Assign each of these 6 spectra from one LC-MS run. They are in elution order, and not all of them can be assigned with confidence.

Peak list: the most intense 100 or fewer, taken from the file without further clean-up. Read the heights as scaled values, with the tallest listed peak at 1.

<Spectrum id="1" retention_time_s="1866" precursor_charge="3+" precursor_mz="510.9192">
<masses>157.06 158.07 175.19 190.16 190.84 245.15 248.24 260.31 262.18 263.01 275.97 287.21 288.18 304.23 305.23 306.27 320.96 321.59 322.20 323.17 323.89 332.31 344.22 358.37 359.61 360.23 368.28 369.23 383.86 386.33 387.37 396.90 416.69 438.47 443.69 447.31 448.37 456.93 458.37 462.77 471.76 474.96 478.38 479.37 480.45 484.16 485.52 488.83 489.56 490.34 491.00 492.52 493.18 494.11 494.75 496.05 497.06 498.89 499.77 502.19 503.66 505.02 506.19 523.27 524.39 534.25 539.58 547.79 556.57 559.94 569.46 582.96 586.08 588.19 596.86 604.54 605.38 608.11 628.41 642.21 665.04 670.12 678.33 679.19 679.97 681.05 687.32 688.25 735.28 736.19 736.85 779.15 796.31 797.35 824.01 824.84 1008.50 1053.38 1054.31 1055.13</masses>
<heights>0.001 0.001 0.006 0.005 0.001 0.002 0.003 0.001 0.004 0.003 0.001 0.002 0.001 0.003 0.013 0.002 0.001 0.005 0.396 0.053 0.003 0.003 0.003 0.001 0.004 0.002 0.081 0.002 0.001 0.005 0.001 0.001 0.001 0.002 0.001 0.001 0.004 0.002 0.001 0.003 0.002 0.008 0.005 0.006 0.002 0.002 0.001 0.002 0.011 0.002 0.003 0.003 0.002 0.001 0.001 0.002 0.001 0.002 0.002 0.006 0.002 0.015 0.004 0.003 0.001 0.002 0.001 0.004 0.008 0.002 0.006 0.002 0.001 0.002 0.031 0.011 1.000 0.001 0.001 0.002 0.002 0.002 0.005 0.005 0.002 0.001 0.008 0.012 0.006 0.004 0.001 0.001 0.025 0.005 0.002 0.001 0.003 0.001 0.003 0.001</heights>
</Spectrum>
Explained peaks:
322.20,y2+ +FR
796.31,y6+
368.28,b4++
605.38,b8++
797.35,y6+ isotope
What it could be:
- (tmt)-RHPDC(cam)QADFR - 0.85
- anything else - 0.15
Modified residues: a TMT 6/10/11-plex tag on the N-terminus and carbamidomethylation on C5
Source protein: Uncharacterized protein (PAPYR_4138, A0ABQ8UKK4)
Protein positions: 1193-1202

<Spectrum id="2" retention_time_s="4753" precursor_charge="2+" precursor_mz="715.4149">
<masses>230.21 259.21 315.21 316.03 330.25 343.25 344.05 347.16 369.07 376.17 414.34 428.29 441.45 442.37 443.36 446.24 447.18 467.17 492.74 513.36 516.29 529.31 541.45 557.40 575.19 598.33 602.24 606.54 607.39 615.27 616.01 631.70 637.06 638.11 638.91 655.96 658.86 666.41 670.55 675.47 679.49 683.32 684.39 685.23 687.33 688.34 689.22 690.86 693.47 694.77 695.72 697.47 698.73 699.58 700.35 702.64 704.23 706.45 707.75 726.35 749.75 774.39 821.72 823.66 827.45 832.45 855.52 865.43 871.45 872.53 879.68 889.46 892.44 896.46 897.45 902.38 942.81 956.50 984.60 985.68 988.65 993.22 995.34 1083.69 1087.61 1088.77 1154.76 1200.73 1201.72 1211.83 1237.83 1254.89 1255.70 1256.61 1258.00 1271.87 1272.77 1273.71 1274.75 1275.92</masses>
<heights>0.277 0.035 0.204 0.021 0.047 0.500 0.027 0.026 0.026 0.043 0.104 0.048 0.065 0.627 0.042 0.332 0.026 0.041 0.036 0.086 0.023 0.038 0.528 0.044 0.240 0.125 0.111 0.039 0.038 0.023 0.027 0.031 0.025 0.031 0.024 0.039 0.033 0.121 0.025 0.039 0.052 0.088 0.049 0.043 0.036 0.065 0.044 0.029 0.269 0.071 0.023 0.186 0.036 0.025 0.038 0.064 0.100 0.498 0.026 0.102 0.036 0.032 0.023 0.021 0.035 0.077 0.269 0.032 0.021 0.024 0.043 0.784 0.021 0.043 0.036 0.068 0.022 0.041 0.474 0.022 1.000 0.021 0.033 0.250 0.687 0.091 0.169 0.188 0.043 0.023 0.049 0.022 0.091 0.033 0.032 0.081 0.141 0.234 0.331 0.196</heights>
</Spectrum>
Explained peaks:
347.16,y3+ +ATR
446.24,y4+ +V
688.34,y6+ +EL
1087.61,y10+
343.25,b1+ +(tmt)-L
414.34,b2+ +A
871.45,b6+
984.60,b7+ +L
1083.69,b8+ +V
1154.76,b9+ +A
1255.70,b10+ +T
259.21,y2-NH3+
330.25,y3-NH3+
428.29,y4-H2O+
1237.83,b10-H2O+
315.21,a1+
706.45,precursor-H2O++
447.18,y4+ isotope
985.68,b7+ isotope
1088.77,y10+ isotope
1256.61,b10+ isotope
What it could be:
- (tmt)-LAEQAELVATR - 0.75
- anything else - 0.25

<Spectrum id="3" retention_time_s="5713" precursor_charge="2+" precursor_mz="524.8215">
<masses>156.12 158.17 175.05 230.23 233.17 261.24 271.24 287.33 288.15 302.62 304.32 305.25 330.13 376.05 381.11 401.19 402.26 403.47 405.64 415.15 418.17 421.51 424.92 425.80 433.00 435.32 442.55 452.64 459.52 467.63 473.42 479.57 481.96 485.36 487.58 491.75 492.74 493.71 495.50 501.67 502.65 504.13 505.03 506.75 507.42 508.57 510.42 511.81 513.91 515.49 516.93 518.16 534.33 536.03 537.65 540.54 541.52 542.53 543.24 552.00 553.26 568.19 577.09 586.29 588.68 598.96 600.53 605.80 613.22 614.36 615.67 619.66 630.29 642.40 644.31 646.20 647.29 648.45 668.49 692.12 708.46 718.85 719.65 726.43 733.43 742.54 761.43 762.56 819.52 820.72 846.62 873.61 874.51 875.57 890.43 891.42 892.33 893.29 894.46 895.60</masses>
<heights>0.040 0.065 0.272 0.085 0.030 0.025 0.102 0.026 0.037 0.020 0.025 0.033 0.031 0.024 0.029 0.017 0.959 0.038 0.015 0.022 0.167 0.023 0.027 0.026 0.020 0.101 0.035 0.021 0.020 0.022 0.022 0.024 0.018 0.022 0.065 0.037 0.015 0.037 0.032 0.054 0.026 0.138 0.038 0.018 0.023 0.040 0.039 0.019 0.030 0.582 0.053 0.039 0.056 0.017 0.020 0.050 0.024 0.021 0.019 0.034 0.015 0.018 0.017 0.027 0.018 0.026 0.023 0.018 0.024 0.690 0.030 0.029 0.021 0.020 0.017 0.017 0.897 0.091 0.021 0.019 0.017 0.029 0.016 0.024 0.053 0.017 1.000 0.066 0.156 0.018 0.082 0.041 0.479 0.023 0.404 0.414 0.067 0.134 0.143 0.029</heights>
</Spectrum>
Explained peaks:
175.05,y1+ +R
288.15,y2+ +L
435.32,y3+ +F
534.33,y4+ +V
647.29,y5+ +L
287.33,b1+ +(tmt)-G
402.26,b2+ +D
614.36,b4+ +LV
761.43,b5+ +F
874.51,b6+ +L
271.24,y2-NH3+
418.17,y3-NH3+
846.62,a6+
648.45,y5+ isotope
875.57,b6+ isotope
What it could be:
- (tmt)-GDLVFLR - 0.35
- (tmt)-GLDVFLR - 0.25
- anything else - 0.40
The peaks leave doubt about the order of one residue pair.

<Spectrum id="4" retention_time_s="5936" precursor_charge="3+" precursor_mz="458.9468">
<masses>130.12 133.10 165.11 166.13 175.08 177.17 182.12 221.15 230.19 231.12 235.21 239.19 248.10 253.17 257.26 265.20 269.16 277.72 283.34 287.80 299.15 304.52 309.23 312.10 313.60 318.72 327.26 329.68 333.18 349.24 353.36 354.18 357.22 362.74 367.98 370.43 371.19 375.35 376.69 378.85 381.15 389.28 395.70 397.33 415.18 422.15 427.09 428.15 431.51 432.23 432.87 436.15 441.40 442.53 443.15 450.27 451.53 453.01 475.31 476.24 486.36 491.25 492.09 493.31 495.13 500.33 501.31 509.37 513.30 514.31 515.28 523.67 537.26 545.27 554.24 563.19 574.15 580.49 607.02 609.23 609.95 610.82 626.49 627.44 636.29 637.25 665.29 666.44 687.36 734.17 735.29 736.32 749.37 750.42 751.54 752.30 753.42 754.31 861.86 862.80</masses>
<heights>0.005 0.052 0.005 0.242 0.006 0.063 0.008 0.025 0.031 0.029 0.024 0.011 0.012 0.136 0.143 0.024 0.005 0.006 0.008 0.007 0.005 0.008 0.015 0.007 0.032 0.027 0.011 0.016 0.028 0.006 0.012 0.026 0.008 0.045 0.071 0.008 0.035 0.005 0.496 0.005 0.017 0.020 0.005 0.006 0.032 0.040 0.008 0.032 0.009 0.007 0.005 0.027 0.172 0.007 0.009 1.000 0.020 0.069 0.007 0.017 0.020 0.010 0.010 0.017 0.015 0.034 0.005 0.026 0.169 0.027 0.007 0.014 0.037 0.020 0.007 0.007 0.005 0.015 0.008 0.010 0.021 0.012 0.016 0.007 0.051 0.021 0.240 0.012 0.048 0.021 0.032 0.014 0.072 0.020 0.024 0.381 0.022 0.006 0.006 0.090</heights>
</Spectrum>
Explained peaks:
513.30,y2+ +HK(tmt)
257.26,y2++
450.27,y5++ +C(cam)LL
636.29,b3+ +(tmt)-VFC(cam)
749.37,b4+ +L
500.33,b6++ +LH
441.40,y5-H2O++
514.31,y2+ isotope
637.25,b3+ isotope
750.42,b4+ isotope
What it could be:
- (tmt)-VFC(cam)LLHK(tmt) - 0.60
- anything else - 0.40

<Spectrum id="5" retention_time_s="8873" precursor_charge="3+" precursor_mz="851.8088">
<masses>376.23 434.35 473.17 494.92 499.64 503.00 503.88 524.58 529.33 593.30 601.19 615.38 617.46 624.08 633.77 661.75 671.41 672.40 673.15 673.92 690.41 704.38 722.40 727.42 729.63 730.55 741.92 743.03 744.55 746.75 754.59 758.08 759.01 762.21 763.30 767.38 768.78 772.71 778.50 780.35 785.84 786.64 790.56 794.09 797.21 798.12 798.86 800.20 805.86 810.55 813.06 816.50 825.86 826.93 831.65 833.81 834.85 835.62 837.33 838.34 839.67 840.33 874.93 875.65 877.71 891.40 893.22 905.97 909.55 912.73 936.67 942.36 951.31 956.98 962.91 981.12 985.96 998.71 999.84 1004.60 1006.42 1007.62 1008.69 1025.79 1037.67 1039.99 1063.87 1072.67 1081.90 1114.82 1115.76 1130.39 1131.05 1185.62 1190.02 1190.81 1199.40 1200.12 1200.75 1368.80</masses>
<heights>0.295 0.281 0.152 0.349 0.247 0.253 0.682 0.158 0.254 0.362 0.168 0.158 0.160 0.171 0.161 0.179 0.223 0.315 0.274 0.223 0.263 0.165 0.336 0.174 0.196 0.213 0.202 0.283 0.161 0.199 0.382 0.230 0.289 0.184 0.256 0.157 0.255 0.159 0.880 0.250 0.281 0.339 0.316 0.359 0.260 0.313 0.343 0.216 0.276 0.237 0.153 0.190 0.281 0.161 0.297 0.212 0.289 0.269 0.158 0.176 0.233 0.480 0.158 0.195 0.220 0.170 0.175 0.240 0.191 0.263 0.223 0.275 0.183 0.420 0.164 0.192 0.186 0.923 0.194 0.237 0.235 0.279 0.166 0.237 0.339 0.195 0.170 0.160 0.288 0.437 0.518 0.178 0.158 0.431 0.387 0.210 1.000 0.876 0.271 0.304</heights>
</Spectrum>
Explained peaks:
473.17,y4+
744.55,y7+ +ASL
1185.62,y11+
593.30,y11++
778.50,y14++ +PLC(cam)
529.33,b3+ +(tmt)-TVV
727.42,b5+ +PT
998.71,b8+ +GTL
1368.80,b11+ +PLC(cam)
1190.02,b21++
999.84,b8+ isotope
What it could be:
- (tmt)-TVVPTGTLPLC(cam)PC(cam)LAASLAQVR - 0.80
- anything else - 0.20

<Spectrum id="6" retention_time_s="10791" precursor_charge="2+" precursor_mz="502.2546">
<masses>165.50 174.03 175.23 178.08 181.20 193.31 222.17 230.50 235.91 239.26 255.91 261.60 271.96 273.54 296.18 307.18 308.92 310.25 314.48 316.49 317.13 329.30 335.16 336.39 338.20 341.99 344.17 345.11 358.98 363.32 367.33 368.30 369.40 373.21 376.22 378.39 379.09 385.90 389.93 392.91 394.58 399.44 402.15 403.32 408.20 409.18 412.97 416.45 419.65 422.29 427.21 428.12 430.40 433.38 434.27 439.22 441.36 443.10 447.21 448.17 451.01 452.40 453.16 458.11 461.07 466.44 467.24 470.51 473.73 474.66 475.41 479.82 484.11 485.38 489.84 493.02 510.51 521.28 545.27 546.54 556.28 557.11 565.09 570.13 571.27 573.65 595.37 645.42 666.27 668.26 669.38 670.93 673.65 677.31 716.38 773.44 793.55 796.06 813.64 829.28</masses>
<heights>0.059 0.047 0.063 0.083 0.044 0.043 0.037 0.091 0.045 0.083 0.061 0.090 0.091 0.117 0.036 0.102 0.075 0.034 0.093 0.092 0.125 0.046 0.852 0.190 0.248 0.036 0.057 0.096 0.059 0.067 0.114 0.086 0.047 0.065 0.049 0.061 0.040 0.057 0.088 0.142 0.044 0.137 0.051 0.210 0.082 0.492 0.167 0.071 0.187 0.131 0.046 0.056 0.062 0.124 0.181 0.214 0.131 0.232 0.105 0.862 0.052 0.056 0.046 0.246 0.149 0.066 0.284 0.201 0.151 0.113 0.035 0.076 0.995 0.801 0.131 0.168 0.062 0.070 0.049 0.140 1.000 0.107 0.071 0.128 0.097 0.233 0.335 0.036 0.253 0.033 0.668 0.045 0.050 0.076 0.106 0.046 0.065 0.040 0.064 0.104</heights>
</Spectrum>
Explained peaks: -
What it could be: no confident match

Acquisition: The sample under study is from Paratrimastix pyriformis. Sample details: material: cells; tmt channels: differential centrifugation subcellular fractions (LOPIT). Proteins were proteolysed with trypsin. The fragmentation method was CID, and the measurements were made on Orbitrap Fusion. Fragment m/z values are accurate only to about 0.5.